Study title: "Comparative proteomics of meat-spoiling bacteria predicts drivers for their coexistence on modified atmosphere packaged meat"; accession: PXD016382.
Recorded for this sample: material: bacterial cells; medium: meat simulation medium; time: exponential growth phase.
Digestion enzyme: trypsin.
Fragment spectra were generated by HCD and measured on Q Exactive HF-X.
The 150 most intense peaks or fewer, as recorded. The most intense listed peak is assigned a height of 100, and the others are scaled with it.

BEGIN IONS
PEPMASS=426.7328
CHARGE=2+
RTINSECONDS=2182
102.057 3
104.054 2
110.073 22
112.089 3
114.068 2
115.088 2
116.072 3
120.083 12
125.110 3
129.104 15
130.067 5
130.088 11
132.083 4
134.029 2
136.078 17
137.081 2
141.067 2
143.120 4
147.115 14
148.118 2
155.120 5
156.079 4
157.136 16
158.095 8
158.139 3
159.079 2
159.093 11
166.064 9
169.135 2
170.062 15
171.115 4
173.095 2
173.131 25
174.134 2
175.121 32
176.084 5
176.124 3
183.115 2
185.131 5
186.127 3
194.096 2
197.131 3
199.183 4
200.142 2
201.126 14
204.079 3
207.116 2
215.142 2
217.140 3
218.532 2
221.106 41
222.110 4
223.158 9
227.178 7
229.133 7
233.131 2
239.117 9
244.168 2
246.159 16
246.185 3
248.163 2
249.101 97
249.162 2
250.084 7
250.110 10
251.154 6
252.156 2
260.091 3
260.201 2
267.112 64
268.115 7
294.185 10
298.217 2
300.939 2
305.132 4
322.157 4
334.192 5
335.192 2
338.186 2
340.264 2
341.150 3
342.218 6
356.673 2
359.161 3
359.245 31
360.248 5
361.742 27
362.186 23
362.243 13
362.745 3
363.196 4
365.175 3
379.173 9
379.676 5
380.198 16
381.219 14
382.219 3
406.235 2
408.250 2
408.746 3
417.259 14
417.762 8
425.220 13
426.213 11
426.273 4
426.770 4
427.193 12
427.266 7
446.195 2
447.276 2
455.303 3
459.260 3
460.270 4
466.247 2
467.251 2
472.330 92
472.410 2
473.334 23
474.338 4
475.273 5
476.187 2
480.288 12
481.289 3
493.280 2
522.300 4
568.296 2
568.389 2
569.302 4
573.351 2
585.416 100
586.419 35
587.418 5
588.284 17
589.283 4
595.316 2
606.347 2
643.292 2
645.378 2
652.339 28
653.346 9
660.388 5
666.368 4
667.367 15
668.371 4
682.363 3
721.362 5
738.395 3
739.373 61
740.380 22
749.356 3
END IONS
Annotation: y(1) at 147.115, y(2) at 294.185, y(3) at 381.219, y(4) at 480.288, y(5) at 595.316, y(6) at 652.339, y(7) at 739.373, b(2) at 201.126, y(1)-18 at 129.104, y(1)-17 at 130.088, y(7)-18 at 721.362, b(2)-18 at 183.115, a(2) at 173.131, imm(F) at 120.083, y(1) 13C at 148.118, a(2) 13C at 174.134, y(3) 13C at 382.219, y(4) 13C at 481.289, y(6) 13C at 653.346, y(7) 13C at 740.380
Candidate: LSGDVSFK (confident)
Chemical formula: C38H61N9O13
Theoretical neutral mass: 851.4389 Da
Error: +14.3 ppm
Bonds covered: 7 of 7
Organism: Leuconostoc gelidum
Likely co-fragmented peptide: EHILLAR (2+), giving y(1) at 175.121, y(2) at 246.159, b(2) at 267.112, y(3) at 359.245, b(3) at 380.198, y(4) at 472.330, y(5) at 585.416